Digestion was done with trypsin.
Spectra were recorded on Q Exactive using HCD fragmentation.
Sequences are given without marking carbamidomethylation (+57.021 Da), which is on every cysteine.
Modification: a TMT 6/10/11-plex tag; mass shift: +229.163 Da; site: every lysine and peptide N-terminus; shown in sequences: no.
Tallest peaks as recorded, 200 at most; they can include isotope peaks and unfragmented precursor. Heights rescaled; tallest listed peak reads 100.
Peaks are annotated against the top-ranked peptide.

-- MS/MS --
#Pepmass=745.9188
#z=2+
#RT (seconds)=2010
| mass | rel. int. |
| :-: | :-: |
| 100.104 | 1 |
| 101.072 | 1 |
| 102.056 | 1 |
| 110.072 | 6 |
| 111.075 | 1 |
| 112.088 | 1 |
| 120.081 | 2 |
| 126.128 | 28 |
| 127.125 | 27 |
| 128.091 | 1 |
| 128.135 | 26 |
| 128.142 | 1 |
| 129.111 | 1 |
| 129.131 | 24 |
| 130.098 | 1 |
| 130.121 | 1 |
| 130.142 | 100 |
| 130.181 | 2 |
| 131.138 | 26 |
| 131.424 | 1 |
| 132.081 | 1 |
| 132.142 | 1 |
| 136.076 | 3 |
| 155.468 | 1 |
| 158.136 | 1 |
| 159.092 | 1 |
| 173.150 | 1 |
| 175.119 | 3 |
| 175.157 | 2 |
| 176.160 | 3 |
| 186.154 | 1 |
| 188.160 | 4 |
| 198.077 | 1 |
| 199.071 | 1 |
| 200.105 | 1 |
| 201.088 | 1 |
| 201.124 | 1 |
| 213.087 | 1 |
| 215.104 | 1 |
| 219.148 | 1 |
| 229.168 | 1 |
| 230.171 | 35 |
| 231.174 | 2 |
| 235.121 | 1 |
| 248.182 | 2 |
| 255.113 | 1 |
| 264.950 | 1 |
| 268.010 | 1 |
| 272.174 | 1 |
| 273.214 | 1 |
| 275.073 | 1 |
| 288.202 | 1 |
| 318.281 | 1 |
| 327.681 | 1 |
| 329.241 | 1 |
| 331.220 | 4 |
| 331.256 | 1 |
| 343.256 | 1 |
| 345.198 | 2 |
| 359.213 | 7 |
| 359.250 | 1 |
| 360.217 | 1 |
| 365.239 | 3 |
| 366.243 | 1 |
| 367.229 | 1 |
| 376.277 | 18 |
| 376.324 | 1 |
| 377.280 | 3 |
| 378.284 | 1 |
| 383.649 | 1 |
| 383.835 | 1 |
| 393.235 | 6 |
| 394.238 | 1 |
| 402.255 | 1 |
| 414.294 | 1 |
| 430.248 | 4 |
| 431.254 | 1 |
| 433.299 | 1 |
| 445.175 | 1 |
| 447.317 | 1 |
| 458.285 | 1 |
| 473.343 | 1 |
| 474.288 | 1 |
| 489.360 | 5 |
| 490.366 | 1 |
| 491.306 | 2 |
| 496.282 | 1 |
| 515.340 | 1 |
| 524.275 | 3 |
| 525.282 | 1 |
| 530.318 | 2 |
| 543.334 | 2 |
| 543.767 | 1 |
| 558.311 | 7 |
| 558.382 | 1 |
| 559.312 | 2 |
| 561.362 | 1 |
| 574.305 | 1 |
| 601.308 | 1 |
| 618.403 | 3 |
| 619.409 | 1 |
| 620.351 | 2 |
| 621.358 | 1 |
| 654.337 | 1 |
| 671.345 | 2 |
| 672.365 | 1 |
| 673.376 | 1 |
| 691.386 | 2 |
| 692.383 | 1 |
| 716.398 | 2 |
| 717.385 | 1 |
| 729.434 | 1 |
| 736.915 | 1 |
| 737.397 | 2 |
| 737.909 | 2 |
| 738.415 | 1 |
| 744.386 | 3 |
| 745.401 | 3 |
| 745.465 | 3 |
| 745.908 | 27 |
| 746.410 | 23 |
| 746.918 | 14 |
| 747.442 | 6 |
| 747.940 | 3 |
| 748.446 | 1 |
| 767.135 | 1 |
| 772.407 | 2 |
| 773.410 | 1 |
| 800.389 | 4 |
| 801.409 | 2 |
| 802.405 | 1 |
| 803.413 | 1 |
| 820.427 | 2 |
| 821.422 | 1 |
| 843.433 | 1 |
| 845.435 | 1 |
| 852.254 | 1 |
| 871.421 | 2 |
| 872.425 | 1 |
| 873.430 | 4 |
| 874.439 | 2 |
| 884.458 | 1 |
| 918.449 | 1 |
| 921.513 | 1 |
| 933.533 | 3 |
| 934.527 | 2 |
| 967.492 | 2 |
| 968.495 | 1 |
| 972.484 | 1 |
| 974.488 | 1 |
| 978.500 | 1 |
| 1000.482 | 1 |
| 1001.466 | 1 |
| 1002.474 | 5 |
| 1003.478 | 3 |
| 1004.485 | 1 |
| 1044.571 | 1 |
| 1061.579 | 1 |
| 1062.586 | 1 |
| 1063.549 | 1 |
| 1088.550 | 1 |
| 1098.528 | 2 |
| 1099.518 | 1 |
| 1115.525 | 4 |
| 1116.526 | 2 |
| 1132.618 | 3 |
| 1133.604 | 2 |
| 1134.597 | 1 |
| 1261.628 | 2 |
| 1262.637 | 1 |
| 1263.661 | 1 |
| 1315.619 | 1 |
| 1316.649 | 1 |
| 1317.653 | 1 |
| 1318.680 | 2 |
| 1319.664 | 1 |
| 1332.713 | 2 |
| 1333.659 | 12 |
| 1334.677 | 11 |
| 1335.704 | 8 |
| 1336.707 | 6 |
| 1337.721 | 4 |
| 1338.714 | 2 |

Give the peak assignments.
101.072 = immonium Q; 102.056 = immonium E; 126.128 = reporter; 127.125 = reporter; 128.135 = reporter; 128.142 = reporter; 129.131 = reporter; 130.142 = reporter; 131.138 = reporter; 132.142 = reporter+i; 159.092 = immonium W; 230.171 = cleaved tag; 231.174 = cleaved tag+i; 331.220 = a1; 359.213 = b1; 359.250 = y1-NH3; 360.217 = b1+i; 376.277 = y1; 377.280 = y1+i; 378.284 = y1+2i; 402.255 = a2; 430.248 = b2; 431.254 = b2+i; 445.175 = internal-WEE; 489.360 = y2; 490.366 = y2+i; 530.318 = a3; 558.311 = b3; 559.312 = b3+i; 618.403 = y3; 619.409 = y3+i; 729.434 = y4-H2O; 736.915 = p-H2O^2; 737.397 = p-NH3^2; 845.435 = a5; 873.430 = b5; 874.439 = b5+i; 933.533 = y5; 1002.474 = b6; 1003.478 = b6+i; 1004.485 = b6+2i; 1061.579 = y6; 1062.586 = y6+i; 1098.528 = b7-NH3; 1132.618 = y7

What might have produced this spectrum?
EAQWEELK (prob. 0.99)
Likely also present: YMFEAEDK (2+), giving 491.306 = y2; 524.275 = b2; 671.345 = b3; 691.386 = y4; 800.389 = b4; 820.427 = y5; 871.421 = b5; 967.492 = y6